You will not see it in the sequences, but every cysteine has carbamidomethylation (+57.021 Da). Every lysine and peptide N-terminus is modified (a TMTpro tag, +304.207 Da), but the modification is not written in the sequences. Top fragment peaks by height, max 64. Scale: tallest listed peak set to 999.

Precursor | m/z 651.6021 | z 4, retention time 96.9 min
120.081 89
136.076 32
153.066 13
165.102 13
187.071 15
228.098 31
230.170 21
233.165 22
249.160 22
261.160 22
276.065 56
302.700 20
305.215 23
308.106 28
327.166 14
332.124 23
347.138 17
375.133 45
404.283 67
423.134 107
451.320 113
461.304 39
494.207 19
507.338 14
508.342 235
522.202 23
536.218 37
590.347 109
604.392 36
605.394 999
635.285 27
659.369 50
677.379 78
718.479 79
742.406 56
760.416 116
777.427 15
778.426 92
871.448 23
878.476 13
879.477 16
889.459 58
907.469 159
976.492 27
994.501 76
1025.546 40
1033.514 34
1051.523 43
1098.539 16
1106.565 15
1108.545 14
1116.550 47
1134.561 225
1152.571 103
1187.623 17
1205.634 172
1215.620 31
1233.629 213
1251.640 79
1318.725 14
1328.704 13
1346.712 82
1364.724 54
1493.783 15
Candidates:
1) VGESTESGTVIFCDVLPGK: 0.99
Elemental formula: C102[13C]14H189N23[15N]4O37S; Precursor error: -0.6 ppm; Protein's organism: Rattus norvegicus; Order not fixed by the main ion series: F12-V15
Assignments:
120.081 89 immonium F
136.076 32 n/a
153.066 13 n/a
165.102 13 n/a
187.071 15 internal GE
228.098 31 n/a
230.170 21 n/a
233.165 22 internal IF-CO
249.160 22 n/a
261.160 22 internal IF
276.065 56 internal CD
302.700 20 n/a
305.215 23 whole tag
308.106 28 internal FC
327.166 14 n/a
332.124 23 n/a
347.138 17 n/a
375.133 45 internal CDV
404.283 67 b1+
423.134 107 internal FCD
451.320 113 y1+
461.304 39 b2+
494.207 19 n/a
507.338 14 n/a
508.342 235 y2+
522.202 23 internal FCDV
536.218 37 internal IFCD
590.347 109 b3+
604.392 36 n/a
605.394 999 y3+
635.285 27 n/a
659.369 50 b4-H2O+
677.379 78 b4+
718.479 79 y4+
742.406 56 n/a
760.416 116 b5-H2O+
777.427 15 n/a
778.426 92 b5+
871.448 23 n/a
878.476 13 n/a
879.477 16 a6+
889.459 58 b6-H2O+
907.469 159 b6+
976.492 27 b7-H2O+
994.501 76 b7+
1025.546 40 n/a
1033.514 34 b8-H2O+
1051.523 43 b8+
1098.539 16 n/a
1106.565 15 n/a
1108.545 14 n/a
1116.550 47 n/a
1134.561 225 b9-H2O+
1152.571 103 b9+
1187.623 17 n/a
1205.634 172 n/a
1215.620 31 n/a
1233.629 213 b10-H2O+
1251.640 79 b10+
1318.725 14 n/a
1328.704 13 n/a
1346.712 82 b11-H2O+
1364.724 54 b11+
1493.783 15 b12-H2O+

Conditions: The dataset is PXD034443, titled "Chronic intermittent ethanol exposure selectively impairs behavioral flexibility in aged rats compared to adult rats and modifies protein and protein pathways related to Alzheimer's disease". organism=Rattus norvegicus. Experimental condition: material: hippocampus; time: young adult (8 weeks old at start); tmt mix: ethanol gavage and water gavage rats; fraction: 1. Protein digestion was performed with trypsin. Data acquired on Q Exactive HF.